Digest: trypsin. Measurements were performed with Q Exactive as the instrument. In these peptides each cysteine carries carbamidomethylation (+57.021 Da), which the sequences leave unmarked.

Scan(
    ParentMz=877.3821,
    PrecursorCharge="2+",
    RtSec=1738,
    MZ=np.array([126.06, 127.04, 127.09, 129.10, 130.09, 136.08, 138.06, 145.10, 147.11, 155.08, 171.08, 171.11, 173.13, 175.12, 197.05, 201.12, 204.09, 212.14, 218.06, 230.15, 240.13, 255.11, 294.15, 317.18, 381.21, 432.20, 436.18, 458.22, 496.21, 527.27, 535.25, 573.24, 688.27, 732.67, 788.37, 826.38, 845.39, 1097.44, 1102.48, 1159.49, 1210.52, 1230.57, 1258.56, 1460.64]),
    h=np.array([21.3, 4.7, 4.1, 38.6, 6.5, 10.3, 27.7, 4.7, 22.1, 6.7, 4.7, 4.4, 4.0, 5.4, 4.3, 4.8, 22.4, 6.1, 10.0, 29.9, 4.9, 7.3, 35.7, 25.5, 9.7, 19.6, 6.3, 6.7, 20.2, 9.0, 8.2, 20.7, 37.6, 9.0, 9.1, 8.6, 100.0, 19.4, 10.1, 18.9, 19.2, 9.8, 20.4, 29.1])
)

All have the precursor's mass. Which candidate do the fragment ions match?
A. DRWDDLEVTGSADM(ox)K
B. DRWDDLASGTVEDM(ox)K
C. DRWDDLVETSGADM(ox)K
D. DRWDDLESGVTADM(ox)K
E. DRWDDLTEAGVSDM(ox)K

Candidate E. Count of matched b and y ions: 6 for A, 6 for B, 6 for C, 6 for D and 10 for E.

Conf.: 90%
Fragment assignments: y1-H2O 129.10; y1-NH3 130.09; y1 147.11; y2-CH4SO 230.15; b2-NH3 255.11; y2 294.15; b3 458.22; y4 496.21; b4 573.24; b5 688.27; prec-CH4SO++ 845.39; b9 1102.48; b10 1159.49; a11 1230.57; b11 1258.56; b13 1460.64